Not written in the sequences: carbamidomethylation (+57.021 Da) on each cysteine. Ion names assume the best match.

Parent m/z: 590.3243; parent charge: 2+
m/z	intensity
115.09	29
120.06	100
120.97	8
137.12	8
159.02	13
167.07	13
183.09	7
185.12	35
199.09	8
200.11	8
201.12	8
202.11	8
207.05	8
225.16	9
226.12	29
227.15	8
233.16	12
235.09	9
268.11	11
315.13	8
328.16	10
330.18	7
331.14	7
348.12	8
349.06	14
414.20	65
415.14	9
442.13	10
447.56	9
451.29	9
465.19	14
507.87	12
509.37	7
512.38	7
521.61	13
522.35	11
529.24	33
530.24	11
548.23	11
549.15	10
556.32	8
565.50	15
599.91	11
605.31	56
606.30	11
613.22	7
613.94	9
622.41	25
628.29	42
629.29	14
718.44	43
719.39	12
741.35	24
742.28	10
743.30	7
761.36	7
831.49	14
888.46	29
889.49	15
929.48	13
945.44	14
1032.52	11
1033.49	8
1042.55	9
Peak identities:
185.12 y1
348.12 y2
548.23 y4
605.31 y5
718.44 y6
831.49 y7
945.44 y8
1032.52 y9
235.09 b2
349.06 b3
167.07 y1-18
330.18 y2-18
207.05 a2
606.30 y5 13C
719.39 y6 13C
1033.49 y9 13C
Top hit: FSNLLGTVYR(+10.01), 99%
Formula: C48[13C]6H84N10[15N]4O15; Theoretical neutral mass: 1178.6323 Da; Precursor error: +1.5 ppm; Bond coverage: 8 of 9; Protein: Periodic tryptophan protein 2 homolog (PWP2, Q15269); Residues: 7-16; Protein's organism: Homo sapiens; Residues the ladder does not order: T7-V8

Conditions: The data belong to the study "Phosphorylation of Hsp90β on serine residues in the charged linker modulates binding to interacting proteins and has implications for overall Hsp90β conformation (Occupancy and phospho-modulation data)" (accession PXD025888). Organism of origin: Homo sapiens. The mass spectrometer used for acquisition was Orbitrap Fusion. Fragment m/z values are accurate only to about 0.5.